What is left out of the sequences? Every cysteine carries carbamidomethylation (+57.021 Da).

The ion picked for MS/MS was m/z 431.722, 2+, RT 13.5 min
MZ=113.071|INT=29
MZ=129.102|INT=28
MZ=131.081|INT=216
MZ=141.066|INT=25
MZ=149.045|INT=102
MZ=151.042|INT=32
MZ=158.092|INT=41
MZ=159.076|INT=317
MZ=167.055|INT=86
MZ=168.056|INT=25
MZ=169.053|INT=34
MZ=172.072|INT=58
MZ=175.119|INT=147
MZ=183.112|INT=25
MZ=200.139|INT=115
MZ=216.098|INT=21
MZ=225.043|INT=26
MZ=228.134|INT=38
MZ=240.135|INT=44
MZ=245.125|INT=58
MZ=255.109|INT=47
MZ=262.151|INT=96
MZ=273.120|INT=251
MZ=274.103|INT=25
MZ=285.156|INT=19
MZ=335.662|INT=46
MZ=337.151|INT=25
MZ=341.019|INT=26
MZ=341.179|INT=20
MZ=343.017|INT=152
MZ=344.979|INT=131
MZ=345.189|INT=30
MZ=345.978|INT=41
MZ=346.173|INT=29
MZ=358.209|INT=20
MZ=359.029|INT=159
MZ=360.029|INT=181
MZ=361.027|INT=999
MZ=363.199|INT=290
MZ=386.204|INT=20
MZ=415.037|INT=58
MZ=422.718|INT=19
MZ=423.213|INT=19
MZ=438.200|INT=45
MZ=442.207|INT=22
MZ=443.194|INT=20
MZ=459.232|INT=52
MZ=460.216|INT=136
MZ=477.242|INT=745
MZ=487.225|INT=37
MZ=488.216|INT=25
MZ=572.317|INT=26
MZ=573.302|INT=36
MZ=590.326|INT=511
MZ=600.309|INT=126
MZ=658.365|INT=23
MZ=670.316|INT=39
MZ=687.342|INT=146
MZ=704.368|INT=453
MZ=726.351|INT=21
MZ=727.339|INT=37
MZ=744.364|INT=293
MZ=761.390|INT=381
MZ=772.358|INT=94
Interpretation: TGNLNTSR
Reliability: high, 99%
Theoretical neutral mass: 861.4304 Da; Share of listed intensity explained: 63%; Bonds covered: 7 of 7; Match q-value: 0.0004; Measured neutral mass: 861.429 Da; Order not fixed by the main ion series: none
Labelled peaks: {"131.081": "a2", "141.066": "b2-H2O", "158.092": "y1-NH3", "159.076": "b2", "172.072": "int(GN)", "175.119": "y1", "200.139": "int(NL-CO)", "216.098": "int(NT)", "228.134": "int(NL)", "245.125": "a3", "255.109": "b3-H2O", "262.151": "y2", "273.120": "b3", "285.156": "int(GNL)", "345.189": "y3-H2O", "346.173": "y3-NH3", "358.209": "a4", "363.199": "y3", "386.204": "b4", "422.718": "parent-H2O++", "423.213": "parent-NH3++", "459.232": "y4-H2O", "460.216": "y4-NH3", "477.242": "y4", "572.317": "y5-H2O", "573.302": "y5-NH3", "590.326": "y5", "670.316": "b7-H2O", "687.342": "y6-NH3", "704.368": "y6", "744.364": "y7-NH3", "761.390": "y7"}

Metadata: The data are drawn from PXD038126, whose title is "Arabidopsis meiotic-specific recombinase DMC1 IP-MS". The sample analysed here came from Arabidopsis thaliana. Digestion: trypsin. Mass spectrometer: Orbitrap Fusion Lumos. Fragmentation method: HCD.